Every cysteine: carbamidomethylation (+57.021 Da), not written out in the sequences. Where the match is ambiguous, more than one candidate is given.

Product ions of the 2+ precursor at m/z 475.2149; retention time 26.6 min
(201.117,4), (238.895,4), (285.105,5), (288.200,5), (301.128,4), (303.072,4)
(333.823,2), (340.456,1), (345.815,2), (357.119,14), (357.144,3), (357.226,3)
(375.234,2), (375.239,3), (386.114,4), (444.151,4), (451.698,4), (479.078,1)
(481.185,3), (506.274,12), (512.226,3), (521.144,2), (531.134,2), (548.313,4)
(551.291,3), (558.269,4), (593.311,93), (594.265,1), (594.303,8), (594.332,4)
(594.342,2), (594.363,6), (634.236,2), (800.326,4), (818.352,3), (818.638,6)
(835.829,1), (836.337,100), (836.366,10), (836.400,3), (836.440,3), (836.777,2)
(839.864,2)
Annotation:
  288.20 y2
  375.23 y3
  506.27 y4
  593.31 y5
  836.34 y6
  357.12 b2
  444.15 b3
  357.23 y3-H2O
Candidate sequences:
1. IY[Phospho]SMSLR [confident, 99%]
Calculated mass: 948.4140 Da
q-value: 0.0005
Protein: PH-interacting protein (PHIP, Q8WWQ0)

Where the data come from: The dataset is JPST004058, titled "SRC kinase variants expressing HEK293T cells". Sample species: Homo sapiens. Sample conditions: strain: HEK293T; material: cell lysate; extract: TiO2 phosphopeptide enrichment. Digest: trypsin.